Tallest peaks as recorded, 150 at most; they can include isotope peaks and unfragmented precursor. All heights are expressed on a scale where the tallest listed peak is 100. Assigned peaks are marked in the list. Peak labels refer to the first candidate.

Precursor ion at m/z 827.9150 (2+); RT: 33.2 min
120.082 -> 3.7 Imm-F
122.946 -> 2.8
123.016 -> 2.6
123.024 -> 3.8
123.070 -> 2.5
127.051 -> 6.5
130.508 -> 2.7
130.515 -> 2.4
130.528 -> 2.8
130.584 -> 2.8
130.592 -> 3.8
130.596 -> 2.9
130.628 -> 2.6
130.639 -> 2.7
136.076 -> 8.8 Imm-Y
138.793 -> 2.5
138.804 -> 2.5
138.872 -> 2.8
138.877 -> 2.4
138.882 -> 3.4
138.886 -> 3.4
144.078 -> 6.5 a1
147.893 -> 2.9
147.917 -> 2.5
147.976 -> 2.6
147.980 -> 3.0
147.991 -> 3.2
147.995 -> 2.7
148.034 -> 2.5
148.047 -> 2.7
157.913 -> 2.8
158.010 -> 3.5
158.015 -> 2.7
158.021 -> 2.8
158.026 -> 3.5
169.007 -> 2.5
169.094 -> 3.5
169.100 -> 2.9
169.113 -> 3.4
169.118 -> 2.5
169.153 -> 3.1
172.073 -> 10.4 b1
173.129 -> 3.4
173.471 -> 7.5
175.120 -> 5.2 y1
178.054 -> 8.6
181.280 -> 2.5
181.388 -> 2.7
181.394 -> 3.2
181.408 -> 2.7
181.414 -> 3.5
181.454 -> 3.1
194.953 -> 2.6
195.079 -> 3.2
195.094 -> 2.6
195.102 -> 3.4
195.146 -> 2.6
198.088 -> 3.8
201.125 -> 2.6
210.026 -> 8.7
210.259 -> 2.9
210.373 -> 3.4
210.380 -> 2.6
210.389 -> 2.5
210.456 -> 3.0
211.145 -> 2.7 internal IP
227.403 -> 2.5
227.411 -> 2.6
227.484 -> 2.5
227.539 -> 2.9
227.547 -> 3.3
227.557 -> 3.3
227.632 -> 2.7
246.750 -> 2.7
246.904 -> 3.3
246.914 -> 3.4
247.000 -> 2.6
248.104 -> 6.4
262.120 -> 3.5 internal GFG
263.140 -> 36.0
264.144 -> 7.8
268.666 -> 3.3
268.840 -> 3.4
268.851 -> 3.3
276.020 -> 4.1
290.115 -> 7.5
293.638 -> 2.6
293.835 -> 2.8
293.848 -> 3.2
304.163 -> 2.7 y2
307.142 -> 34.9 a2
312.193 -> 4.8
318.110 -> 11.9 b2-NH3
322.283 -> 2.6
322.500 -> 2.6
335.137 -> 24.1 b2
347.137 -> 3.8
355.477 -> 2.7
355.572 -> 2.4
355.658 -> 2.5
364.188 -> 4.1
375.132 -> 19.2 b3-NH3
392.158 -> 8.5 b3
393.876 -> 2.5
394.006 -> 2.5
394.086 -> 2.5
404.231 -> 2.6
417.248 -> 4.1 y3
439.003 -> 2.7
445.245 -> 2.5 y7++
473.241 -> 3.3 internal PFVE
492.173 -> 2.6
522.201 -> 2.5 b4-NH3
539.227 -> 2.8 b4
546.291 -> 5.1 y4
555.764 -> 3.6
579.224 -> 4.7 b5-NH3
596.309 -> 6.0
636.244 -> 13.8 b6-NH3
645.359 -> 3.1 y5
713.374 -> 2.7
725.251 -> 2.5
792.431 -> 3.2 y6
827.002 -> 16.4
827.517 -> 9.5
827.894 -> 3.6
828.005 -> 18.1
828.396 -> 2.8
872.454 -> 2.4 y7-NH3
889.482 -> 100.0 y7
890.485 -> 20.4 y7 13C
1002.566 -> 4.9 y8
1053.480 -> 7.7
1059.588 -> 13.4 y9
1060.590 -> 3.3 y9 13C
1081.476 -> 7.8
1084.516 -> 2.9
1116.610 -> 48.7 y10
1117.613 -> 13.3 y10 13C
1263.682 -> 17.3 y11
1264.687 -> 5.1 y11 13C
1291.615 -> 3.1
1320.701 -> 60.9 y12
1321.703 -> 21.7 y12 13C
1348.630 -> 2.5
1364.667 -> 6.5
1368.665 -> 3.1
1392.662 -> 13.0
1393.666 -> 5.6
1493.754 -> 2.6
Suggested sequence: (+57.02)-NYGFGGIPFVEIER - low
Precursor neutral mass: 1653.815 Da

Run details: The sample was taken from Candidatus Kuenenia stuttgartensis. Recorded for this sample: run type: fraction series; strain: CSTR1; material: cell extract; extract: size exclusion fraction F4 (0.5 mL); fraction: F4. Protease used: trypsin. Instrument used: Orbitrap Fusion. Fragmentation used: HCD.